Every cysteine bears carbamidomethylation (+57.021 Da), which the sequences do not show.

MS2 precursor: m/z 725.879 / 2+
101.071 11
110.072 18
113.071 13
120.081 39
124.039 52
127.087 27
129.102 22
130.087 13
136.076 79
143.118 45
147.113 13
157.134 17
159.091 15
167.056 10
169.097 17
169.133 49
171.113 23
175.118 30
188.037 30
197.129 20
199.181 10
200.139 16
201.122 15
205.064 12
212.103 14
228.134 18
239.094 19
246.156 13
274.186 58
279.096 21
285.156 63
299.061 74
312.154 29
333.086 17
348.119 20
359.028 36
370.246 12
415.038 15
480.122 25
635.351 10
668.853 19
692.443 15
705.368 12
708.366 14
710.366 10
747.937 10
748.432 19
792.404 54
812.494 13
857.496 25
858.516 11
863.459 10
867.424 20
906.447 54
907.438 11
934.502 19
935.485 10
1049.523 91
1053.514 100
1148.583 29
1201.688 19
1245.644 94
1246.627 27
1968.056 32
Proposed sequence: GLNIFNSSCVLAR (high, 99%)
Modifications: only the fixed ones
Molecular formula: C62H103N19O19S
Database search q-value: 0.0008
Peaks accounted for: 120.081 [F immonium]; 143.118 [a2]; 171.113 [b2]; 175.118 [y1]; 246.156 [y2]; 285.156 [b3]; 705.368 [y6]; 792.404 [y7]; 906.447 [y8]; 1053.514 [y9]; 1148.583 [y10-H2O]

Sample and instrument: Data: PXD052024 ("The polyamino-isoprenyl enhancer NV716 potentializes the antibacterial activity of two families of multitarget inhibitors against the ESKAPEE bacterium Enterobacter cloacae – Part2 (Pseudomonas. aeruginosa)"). Sample organism: Pseudomonas aeruginosa BWHPSA046. Experimental condition: strain: PAO1; material: total cell lysate; extract: streptavidin enrichment of desthiobiotin-clicked proteins. Protease used: trypsin. Which instrument? Q Exactive Plus. Note that fragments of known charge are reported as if singly charged.